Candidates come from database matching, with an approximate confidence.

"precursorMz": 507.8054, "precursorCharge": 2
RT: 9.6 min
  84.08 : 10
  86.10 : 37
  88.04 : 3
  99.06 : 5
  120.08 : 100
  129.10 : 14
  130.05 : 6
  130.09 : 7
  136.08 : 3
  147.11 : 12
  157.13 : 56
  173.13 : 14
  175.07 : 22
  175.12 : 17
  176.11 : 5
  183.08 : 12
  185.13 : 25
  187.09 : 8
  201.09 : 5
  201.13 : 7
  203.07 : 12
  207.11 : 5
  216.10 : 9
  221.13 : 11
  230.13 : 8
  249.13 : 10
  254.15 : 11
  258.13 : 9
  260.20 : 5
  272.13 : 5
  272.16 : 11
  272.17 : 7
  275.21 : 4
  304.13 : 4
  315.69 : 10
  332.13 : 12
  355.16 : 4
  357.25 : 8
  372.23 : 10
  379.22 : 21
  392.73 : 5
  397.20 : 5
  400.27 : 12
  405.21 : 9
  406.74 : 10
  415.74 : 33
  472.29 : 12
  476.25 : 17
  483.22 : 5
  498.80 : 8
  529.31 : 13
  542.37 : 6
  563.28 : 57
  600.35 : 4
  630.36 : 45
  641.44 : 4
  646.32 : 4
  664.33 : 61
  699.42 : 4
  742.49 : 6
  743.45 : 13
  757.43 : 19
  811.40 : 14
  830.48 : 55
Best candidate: ALSLTEKPR
Confidence: very strong, 99%
Other possibilities: nothing close
Modified residues: none
Formula: C44H79N13O14
Calculated mass: 1013.5869 Da
Error: +9.2 ppm
Matched intensity: 41%
Backbone bonds with an ion: 8 of 8
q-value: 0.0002
Interpreted peaks: [(157.13, "a(2)"), (830.48, "y(7)"), (630.36, "y(5)"), (86.10, "immonium L/I"), (415.74, "y(7)^2"), (185.13, "b(2)"), (175.12, "y(1)"), (529.31, "y(4)"), (743.45, "y(6)"), (400.27, "y(3)"), (472.29, "y(8)^2"), (254.15, "b(3)-H2O"), (272.16, "b(3)"), (372.23, "y(6)^2"), (406.74, "y(7)-H2O^2"), (315.69, "y(5)^2"), (84.08, "immonium K-NH3"), (498.80, "parent-H2O^2"), (272.17, "y(2)")]
Probable co-eluting peptide: DSFTSATER, 2+, precursor 507.23. Ions: b(2) 203.07, y(3) 405.21, y(4) 476.25, y(5) 563.28, y(6) 664.33, y(7) 811.40

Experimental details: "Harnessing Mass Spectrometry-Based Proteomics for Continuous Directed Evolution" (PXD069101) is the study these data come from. Taxonomy: Saccharomyces cerevisiae. Recorded for this sample: method: nano C18 LC, Orbitrap Fusion DDA, label-free. Proteins were subjected to digestion with trypsin. MS2 fragmentation method: HCD.